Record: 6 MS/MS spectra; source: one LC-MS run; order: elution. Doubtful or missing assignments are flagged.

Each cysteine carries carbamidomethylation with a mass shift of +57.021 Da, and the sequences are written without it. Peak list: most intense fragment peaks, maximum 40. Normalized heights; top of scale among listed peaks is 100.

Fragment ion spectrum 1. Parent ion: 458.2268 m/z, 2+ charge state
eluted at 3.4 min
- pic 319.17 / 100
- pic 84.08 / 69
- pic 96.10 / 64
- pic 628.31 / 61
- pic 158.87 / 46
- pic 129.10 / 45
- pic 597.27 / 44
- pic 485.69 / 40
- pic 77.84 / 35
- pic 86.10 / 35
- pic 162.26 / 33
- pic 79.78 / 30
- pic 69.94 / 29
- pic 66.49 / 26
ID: RMPPDGSR
Confidence: 90%
Calculated monoisotopic mass: 914.4392 Da
Precursor mass error: -0.2 ppm
Intensity explained: 31%
Peak identities:
- 319.17: y3
- 628.31: y6
- 597.27: b5

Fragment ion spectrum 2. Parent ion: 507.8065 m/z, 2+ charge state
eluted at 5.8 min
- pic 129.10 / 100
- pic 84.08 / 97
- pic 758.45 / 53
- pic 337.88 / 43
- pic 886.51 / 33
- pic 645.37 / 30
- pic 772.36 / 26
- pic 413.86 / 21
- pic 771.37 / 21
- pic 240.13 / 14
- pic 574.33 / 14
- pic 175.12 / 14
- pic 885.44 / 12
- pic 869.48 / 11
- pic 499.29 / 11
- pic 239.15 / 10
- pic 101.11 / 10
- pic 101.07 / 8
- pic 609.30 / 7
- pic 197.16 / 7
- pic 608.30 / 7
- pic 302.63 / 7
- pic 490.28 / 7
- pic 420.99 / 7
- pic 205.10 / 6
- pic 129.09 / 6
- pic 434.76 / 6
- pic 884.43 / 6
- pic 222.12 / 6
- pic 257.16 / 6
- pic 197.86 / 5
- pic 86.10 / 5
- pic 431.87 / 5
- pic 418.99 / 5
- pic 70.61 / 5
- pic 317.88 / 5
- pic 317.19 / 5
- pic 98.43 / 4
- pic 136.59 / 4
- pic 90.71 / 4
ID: KQIAAEARK
Confidence: 99%
Calculated monoisotopic mass: 1013.5982 Da
Precursor mass error: +0.3 ppm
Intensity explained: 63%
Peak identities:
- 574.33: y5
- 645.37: y6
- 758.45: y7
- 886.51: y8
- 257.16: b2
- 434.76: b8^2
- 129.10: y1-18
- 869.48: y8-17
- 239.15: b2-18
- 240.13: b2-17
- 101.11: a1
- 499.29: prec-17^2
- 84.08: imm K-17
- 86.10: imm L/I
- 101.07: imm Q

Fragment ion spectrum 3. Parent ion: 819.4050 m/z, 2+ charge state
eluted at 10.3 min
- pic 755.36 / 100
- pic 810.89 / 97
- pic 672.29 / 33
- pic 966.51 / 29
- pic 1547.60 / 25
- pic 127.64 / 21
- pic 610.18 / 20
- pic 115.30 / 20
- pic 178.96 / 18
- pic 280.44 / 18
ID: RAEAEDSYRHIYK
Confidence: 60%
Other contenders: something unlisted, 40%
Peak identities:
- 966.51: y7
- 672.29: b6
- 810.89: prec-17^2

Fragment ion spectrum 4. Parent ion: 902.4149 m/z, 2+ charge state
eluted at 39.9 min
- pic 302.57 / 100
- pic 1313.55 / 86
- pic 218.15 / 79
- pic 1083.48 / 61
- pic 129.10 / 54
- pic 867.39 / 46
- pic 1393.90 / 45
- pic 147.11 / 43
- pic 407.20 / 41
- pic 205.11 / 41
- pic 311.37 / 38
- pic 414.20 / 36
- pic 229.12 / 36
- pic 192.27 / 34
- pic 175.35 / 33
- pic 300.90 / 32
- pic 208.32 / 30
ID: GFRFETETDTECIAK
Confidence: 90%
Calculated monoisotopic mass: 1802.8145 Da
Precursor mass error: +0.4 ppm
Intensity explained: 44%
Peak identities:
- 147.11: y1
- 218.15: y2
- 867.39: b7
- 1083.48: b9
- 1313.55: b11
- 129.10: y1-18

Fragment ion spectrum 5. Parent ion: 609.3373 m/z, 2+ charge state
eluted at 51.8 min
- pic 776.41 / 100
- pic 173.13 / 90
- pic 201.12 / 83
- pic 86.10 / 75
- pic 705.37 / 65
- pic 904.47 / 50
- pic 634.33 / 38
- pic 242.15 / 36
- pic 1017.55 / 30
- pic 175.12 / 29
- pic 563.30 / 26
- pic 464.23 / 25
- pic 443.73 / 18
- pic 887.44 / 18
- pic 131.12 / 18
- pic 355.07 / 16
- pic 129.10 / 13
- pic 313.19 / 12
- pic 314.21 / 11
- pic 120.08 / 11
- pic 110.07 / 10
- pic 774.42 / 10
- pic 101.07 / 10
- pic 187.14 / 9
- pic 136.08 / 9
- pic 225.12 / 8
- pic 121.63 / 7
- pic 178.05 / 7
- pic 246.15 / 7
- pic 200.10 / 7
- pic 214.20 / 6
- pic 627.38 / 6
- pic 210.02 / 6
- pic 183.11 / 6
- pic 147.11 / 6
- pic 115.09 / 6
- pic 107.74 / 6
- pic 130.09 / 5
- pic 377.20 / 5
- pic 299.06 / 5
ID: SILQAAAVSMAR
Confidence: 99%
Calculated monoisotopic mass: 1216.6598 Da
Precursor mass error: +0.2 ppm
Intensity explained: 82%
Peak identities:
- 175.12: y1
- 246.15: y2
- 377.20: y3
- 464.23: y4
- 563.30: y5
- 634.33: y6
- 705.37: y7
- 776.41: y8
- 904.47: y9
- 1017.55: y10
- 201.12: b2
- 314.21: b3
- 887.44: y9-17
- 443.73: y9-18^2
- 183.11: b2-18
- 173.13: a2
- 200.10: internal QA
- 242.15: internal LQ
- 313.19: internal LQA
- 86.10: imm L/I
- 101.07: imm Q

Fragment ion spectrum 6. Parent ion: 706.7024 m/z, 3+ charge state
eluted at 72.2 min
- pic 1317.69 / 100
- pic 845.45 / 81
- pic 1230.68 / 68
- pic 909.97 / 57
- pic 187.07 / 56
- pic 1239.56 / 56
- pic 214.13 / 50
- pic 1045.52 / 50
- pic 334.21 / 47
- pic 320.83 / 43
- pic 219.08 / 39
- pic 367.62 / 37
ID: DAIETSAISGKSDVVEDLLR
Confidence: 90%
Calculated monoisotopic mass: 2117.0852 Da
Precursor mass error: +0.1 ppm
Intensity explained: 53%
Peak identities:
- 1230.68: y11
- 1317.69: y12
- 845.45: y16^2
- 909.97: y17^2
- 187.07: b2

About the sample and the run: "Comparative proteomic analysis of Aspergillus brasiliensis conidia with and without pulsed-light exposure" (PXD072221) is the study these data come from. Sample origin: Aspergillus brasiliensis CBS 101740. Cleaved with trypsin. Tandem mass spectra were obtained on Q Exactive HF.